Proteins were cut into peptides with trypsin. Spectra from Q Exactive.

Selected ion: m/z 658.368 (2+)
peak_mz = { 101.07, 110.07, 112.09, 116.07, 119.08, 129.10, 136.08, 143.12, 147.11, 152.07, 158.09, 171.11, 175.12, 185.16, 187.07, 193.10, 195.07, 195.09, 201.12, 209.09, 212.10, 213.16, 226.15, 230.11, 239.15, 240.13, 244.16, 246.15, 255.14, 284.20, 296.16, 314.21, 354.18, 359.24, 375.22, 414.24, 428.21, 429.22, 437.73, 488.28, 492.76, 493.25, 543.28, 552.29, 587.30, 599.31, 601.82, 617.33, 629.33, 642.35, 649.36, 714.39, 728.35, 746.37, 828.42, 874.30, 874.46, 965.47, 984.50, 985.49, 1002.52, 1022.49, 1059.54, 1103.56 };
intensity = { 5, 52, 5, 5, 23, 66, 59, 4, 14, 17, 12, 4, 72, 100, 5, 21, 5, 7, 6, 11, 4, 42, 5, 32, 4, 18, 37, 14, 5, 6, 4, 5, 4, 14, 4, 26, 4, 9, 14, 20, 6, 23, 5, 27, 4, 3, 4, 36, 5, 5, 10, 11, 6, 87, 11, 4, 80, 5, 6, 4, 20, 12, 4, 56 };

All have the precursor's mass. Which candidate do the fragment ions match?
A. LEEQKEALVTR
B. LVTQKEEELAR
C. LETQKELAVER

Candidate B.

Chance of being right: 99%
Interpreted peaks:
  101.07 immonium Q
  112.09 immonium R-NH3
  158.09 y_1-NH3+
  175.12 y_1+
  185.16 a_2+
  201.12 VT internal
  212.10 TQ-H2O internal
  213.16 b_2+
  230.11 TQ internal
  246.15 y_2+
  314.21 b_3+
  359.24 y_3+
  429.22 y_7-NH3++
  437.73 y_7++
  488.28 y_4+
  492.76 y_8-H2O++
  493.25 y_8-NH3++
  543.28 y_9-H2O++
  552.29 y_9++
  599.31 y_5-H2O+
  601.82 y_10++
  617.33 y_5+
  649.36 prec-H2O++
  728.35 y_6-H2O+
  746.37 y_6+
  874.46 y_7+
  984.50 y_8-H2O+
  985.49 y_8-NH3+
  1002.52 y_8+
  1103.56 y_9+